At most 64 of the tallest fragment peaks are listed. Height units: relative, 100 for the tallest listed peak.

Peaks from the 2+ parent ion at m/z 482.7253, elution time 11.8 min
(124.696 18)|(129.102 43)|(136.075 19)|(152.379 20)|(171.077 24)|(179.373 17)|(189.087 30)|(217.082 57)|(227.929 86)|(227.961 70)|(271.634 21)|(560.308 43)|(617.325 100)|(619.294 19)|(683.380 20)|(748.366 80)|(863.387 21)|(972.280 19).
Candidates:
* TDMGGPSATK - 90%
Calculated mass: 963.4331 Da | Bond coverage: 4 of 9 | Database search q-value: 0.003 | Precursor neutral mass: 963.436 Da | Residues the ladder does not order: G5-K10
Annotated peaks: y7 (617.325); y8 (748.366); b2 (217.082); y1-H2O (129.102); y6 (560.308); a2 (189.087); y9 (863.387)

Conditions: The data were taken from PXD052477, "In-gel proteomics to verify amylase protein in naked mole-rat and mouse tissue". The study's record names Mus musculus and Heterocephalus glaber. Sample details: extract: in-gel tryptic digest. The enzyme used for digestion was trypsin. Instrument and fragmentation method: Orbitrap Exploris 480, HCD.